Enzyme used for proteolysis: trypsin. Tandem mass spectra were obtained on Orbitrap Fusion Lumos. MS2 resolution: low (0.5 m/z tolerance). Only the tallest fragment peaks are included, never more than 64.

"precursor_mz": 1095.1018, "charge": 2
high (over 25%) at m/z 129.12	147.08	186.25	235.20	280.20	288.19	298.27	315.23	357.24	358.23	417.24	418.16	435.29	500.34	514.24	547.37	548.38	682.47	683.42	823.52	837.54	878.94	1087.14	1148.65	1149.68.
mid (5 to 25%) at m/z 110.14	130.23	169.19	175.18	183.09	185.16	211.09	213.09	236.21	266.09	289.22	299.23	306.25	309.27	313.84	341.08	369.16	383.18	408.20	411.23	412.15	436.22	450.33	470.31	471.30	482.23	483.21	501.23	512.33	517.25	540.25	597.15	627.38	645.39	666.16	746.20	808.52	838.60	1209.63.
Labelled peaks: b2+ (235.20), y3+ (357.24), b3-H2O+ (288.19), b12+ (1149.68), b4+ (435.29), y6+ (682.47), b4-H2O+ (417.24), y1-H2O+ (129.12), b5-H2O+ (514.24), y1+ (147.08), y4+ (470.31), b3+ (306.25)
Best match: HPAEPPAPALPAASVTPDLPLK
Match probability: 90%
Precursor mass error: -0.1 ppm
Intensity explained: 33%
Bond coverage: 8 of 21
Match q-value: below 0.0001